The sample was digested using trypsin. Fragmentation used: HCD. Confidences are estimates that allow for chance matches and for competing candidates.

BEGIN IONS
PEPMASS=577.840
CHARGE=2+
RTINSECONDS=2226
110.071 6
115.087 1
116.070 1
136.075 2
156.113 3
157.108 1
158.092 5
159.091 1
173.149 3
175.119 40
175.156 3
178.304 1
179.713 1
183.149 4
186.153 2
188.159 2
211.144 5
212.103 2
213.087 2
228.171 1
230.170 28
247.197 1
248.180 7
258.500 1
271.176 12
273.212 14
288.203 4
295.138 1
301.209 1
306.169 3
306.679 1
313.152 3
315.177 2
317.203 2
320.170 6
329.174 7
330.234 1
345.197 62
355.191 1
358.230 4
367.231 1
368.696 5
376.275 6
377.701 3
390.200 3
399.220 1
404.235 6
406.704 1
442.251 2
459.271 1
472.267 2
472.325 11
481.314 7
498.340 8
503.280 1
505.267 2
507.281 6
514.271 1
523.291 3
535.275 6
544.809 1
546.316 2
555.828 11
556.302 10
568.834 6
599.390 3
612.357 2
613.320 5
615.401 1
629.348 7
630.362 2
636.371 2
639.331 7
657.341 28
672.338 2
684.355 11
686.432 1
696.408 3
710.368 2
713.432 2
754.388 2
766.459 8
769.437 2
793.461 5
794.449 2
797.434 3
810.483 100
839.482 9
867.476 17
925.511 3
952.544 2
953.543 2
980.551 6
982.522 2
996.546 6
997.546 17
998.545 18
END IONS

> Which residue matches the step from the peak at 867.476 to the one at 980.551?
The difference is 113.075, which corresponds to leucine or isoleucine (L/I), residue mass 113.084.

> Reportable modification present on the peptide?
The answer is yes: a TMT 6/10/11-plex tag on the N-terminus.

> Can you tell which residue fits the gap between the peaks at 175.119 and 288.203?
Gap of 113.084 observed, consistent with residue mass 113.084 for leucine or isoleucine (L/I).

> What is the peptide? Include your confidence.
1. (+229.16)-DPNTPIIR - confident, 99%

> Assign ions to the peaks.
y1-H2O = 157.108; y1-NH3 = 158.092; y1 = 175.119; int. PI-CO = 183.149; int. PI = 211.144; int. PN = 212.103; tag ion = 230.170; y2-NH3 = 271.176; y2 = 288.203; int. PNT-H2O = 295.138; int. PNT = 313.152; a1 = 317.203; b1 = 345.197; b2 = 442.251; y4-NH3 = 481.314; y4 = 498.340; int. PNTPI = 523.291; prec-H2O^2 = 568.834; y5 = 599.390; a4 = 629.348; int. PNTPII = 636.371; b4-H2O = 639.331; b4 = 657.341; y6-NH3 = 696.408; y6 = 713.432; b5 = 754.388; y7-NH3 = 793.461; y7 = 810.483; a6 = 839.482; b6 = 867.476; b7 = 980.551

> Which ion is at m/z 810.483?
mz=810.483; ion=y7; description=the last 7 residues (PNTPIIR), charge 1+

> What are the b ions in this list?
b1, b2, b4, b5, b6 and b7.